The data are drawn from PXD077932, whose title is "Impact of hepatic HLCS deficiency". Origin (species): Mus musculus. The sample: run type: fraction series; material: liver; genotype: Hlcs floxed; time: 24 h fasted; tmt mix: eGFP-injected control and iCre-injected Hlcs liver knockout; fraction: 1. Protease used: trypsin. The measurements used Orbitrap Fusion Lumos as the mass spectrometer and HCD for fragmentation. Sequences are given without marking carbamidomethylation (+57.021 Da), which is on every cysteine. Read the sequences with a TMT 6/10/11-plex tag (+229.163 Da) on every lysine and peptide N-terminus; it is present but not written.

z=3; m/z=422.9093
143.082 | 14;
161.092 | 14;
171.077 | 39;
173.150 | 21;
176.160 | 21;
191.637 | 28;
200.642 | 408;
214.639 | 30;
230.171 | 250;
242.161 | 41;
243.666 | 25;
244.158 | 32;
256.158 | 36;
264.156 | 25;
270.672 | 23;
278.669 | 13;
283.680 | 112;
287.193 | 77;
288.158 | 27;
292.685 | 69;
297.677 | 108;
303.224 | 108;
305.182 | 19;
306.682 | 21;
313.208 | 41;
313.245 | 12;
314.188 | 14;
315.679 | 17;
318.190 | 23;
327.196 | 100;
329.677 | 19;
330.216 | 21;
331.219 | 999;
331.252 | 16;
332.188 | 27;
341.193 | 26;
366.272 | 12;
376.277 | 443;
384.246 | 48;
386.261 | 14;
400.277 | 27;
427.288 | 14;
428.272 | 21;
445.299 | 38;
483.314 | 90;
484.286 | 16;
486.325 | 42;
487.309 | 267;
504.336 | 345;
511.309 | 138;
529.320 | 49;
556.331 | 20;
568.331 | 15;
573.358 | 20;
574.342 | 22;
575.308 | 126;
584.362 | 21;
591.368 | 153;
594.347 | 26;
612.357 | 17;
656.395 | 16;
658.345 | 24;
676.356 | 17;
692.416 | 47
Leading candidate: TPM(+15.99)TSQK, 99%
Modified residues: oxidation on M3; Chemical formula: C48[13C]8H97N11[15N]2O17S; Precursor error: +0.4 ppm; Intensity explained: 62%; Cleavages seen: 6 of 6; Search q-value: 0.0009; From protein: Hydroxyacyl-coenzyme A dehydrogenase, mitochondrial (Hadh, Q61425); Precursor neutral mass: 1265.706 Da; Order taken from the database: none
Identified fragments: 376.277 = y1; 504.336 = y2; 591.368 = y3; 692.416 = y4; 331.219 = b1; 428.272 = b2; 575.308 = b3; 676.356 = b4; 486.325 = y2-18; 487.309 = y2-17; 244.158 = y2-17^2; 573.358 = y3-18; 574.342 = y3-17; 511.309 = b3-64; 612.357 = b4-64; 658.345 = b4-18; 303.224 = a1; 400.277 = a2; 230.171 = tag ion